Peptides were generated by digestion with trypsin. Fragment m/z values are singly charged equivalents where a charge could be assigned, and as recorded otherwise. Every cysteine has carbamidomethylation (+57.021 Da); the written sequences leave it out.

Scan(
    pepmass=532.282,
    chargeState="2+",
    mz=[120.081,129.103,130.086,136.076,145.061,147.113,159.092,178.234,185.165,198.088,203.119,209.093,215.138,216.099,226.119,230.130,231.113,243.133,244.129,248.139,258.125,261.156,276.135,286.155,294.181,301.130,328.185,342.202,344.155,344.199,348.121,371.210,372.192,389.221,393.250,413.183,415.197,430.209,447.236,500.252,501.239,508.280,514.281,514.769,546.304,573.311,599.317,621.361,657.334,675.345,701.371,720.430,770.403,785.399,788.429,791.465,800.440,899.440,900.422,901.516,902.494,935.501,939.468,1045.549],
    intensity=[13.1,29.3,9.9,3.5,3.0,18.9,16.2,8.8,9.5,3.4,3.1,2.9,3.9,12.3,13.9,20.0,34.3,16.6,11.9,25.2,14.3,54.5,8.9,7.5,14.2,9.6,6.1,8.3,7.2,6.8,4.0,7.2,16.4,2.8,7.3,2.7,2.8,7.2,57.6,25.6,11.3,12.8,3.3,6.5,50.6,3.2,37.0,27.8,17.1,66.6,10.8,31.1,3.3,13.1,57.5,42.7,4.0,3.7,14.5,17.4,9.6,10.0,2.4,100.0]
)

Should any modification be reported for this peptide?
The answer is no.

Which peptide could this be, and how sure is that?
QFLEVWNK
Conf.: 99%
Could also be: -

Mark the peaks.
imm. F at 120.081, y(1)-H2O at 129.103, y(1)-NH3 at 130.086, y(1) at 147.113, imm. W at 159.092, int. LE-CO at 215.138, int. LE at 243.133, y(2)-NH3 at 244.129, a(2) at 248.139, b(2)-H2O at 258.125, y(2) at 261.156, b(2) at 276.135, int. VW at 286.155, int. WN at 301.130, int. LEV at 342.202, b(3)-H2O at 371.210, b(3)-NH3 at 372.192, b(3) at 389.221, int. EVW at 415.197, y(3)-NH3 at 430.209, y(3) at 447.236, b(4)-H2O at 500.252, b(4)-NH3 at 501.239, y(4) at 546.304, b(5)-H2O at 599.317, y(5)-H2O at 657.334, y(5) at 675.345, b(6)-H2O at 785.399, y(6) at 788.429, b(7)-H2O at 899.440, b(7)-NH3 at 900.422, y(7) at 935.501

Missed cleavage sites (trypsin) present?
It has none.

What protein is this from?
Acylamino-acid-releasing enzyme (LOC113492196, A0A7E5VAP2, Trichoplusia ni), residues 105 to 112.

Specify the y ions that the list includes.
y1, y2, y3, y4, y5, y6 and y7.